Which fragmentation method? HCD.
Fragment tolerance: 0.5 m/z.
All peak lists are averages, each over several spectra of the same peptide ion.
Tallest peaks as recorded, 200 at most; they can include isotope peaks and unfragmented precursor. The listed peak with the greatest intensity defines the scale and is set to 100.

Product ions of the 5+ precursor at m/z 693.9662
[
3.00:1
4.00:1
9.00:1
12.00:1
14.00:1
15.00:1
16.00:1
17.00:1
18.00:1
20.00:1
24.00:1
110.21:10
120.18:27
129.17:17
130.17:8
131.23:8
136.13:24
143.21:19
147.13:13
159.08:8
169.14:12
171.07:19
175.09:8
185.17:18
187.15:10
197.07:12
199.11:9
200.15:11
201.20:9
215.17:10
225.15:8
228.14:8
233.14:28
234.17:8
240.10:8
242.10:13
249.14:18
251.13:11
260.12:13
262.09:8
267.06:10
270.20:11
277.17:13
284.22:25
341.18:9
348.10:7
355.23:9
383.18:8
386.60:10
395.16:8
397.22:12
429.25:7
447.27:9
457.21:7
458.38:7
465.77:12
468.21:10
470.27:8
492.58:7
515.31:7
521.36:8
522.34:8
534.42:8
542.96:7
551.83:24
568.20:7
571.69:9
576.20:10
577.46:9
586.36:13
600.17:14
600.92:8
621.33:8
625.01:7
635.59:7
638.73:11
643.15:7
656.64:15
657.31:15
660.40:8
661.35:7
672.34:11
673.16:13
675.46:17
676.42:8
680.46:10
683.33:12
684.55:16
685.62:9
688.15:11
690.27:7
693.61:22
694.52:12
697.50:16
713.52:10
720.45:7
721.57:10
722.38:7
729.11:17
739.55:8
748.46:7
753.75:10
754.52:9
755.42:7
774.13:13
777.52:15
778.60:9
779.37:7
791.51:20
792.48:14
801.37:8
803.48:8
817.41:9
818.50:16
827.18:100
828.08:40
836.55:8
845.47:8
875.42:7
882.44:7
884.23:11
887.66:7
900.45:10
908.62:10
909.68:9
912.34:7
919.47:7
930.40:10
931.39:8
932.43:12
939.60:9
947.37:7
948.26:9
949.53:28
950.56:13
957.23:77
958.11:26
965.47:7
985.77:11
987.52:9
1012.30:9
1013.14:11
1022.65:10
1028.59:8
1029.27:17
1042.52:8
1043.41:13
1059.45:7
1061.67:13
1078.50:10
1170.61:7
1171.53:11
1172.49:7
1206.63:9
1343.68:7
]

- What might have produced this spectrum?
  LGLVEC[+57.0215]M[+15.9949]NHELLQPYPVLHEKPGDLVAHIK
Match confidence: almost certain, 99%

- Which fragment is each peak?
  y15 2+	827.18
y17 2+	957.23
y9	949.53
b3	284.22
immonium Y	136.13
b2	171.07
y13 2+	729.11
b13 2+ or y7-H2O	777.52
y2	260.12
y9 M+1	950.56
y1	147.13
y24 3+ or y9-NH3	932.43
y3	397.22
b6	672.34
y16 2+	908.62
y6	680.46
y4	468.21
immonium H	110.21
b12 2+	713.52
y11	1206.63
b7-H2O	801.37
b4	383.18
y12	1343.68

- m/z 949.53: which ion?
  You are looking at y9 at m/z 949.53, which corresponds to the last 9 residues (PGDLVAHIK), charge 1+.

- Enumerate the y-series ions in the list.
  y1, y2, y3, y4, y6, y9, y11, y12, y13, y15, y16 and y17.

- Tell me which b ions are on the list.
  b2, b3, b4, b6 and b12.

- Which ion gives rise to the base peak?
  Peak m/z 827.18 -> y15 2+: the last 15 residues (PVLHEKPGDLVAHIK), charge 2+.